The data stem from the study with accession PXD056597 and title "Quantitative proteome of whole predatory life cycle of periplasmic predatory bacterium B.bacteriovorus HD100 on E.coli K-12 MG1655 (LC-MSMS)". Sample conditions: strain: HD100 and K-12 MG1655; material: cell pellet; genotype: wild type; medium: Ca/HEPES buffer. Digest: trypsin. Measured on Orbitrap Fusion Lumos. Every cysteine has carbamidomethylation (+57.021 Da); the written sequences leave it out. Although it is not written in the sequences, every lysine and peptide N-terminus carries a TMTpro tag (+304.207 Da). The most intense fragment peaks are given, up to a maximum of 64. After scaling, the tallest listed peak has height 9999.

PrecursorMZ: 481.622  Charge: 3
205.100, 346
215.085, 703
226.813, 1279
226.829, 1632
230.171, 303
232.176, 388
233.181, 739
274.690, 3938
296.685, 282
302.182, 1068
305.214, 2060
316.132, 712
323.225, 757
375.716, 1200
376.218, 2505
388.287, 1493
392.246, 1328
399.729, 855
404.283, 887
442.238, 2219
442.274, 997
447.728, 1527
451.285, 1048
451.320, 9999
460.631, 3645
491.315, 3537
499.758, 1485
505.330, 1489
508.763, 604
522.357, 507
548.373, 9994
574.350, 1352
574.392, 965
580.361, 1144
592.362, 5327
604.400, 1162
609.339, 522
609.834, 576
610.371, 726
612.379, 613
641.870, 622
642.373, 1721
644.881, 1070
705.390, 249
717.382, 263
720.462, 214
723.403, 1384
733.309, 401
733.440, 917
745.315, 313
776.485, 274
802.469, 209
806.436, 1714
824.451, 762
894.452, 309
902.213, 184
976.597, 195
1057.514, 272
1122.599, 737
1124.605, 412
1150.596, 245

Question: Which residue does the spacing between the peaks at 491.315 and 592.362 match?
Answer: Here the gap is 101.047, a match for threonine (T) with its residue mass of 101.048.

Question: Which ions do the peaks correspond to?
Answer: 451.32 -> y1 +K, 548.37 -> y2 +P, 274.69 -> y2 2+, 720.46 -> y4 +TA, 392.25 -> b1 +S, 491.32 -> b2 +V, 592.36 -> b3 +T, 723.40 -> b4 +M, 824.45 -> b5 +T, 574.35 -> b3-H2O, 705.39 -> b4-H2O, 806.44 -> b5-H2O, 305.21 -> cleaved tag

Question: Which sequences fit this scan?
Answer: SVTMTAPK, probability 99%

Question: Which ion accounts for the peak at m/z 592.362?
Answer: Peak m/z 592.362 -> b3: the first 3 residues (SVT), charge 1+.